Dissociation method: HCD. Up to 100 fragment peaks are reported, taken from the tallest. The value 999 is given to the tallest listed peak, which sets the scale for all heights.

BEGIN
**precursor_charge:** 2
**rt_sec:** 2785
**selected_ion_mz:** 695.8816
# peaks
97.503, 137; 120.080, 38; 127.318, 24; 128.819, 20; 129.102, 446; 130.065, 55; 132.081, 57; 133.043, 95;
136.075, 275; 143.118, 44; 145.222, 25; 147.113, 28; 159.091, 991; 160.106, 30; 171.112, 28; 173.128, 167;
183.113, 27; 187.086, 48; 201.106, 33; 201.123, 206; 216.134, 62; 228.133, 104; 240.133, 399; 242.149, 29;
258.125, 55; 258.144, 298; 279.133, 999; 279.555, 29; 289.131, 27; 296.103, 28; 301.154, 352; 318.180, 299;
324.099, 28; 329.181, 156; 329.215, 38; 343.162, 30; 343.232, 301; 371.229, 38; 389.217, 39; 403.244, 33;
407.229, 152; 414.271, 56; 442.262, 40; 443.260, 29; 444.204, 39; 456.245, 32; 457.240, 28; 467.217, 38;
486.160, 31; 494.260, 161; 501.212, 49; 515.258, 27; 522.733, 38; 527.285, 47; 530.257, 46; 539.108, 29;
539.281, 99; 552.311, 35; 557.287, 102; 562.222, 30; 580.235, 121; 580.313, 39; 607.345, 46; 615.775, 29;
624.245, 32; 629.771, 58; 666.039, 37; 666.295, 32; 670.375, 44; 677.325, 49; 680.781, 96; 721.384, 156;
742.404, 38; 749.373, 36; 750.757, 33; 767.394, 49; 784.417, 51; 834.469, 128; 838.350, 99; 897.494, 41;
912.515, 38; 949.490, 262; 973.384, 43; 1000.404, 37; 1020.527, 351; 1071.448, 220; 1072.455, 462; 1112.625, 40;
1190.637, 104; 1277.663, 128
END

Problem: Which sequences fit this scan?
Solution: LSGLADLNLSKPY (99%)

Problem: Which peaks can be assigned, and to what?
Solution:
  279.13 y2 +PY
  407.23 y3 +K
  494.26 y4 +S
  607.35 y5 +L
  721.38 y6 +N
  834.47 y7 +L
  949.49 y8 +D
  1020.53 y9 +A
  1190.64 y11 +GL
  1277.66 y12 +S
  201.12 b2 +LS
  258.14 b3 +G
  371.23 b4 +L
  442.26 b5 +A
  557.29 b6 +D
  670.38 b7 +L
  784.42 b8 +N
  897.49 b9 +L
  1112.63 b11 +SK
  389.22 y3-18
  183.11 b2-18
  240.13 b3-18
  539.28 b6-18
  767.39 b8-17
  173.13 a2
  343.23 a4
  414.27 a5
  143.12 int(GL-28)
  171.11 int(GL)
  216.13 int(SK)
  228.13 int(LN)
  242.15 int(GLA)
  329.18 int(SGLA)
  329.22 int(LSK)
  343.16 int(DLN)
  443.26 int(NLSK)
  456.25 int(DLNL)
  136.08 imm Y

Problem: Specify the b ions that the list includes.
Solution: b2, b3, b4, b5, b6, b7, b8, b9 and b11.

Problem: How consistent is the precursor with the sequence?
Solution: Using the theoretical m/z of 695.8825, one obtains an error of -1.2 ppm.

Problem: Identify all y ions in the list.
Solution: y2, y3, y4, y5, y6, y7, y8, y9, y11 and y12.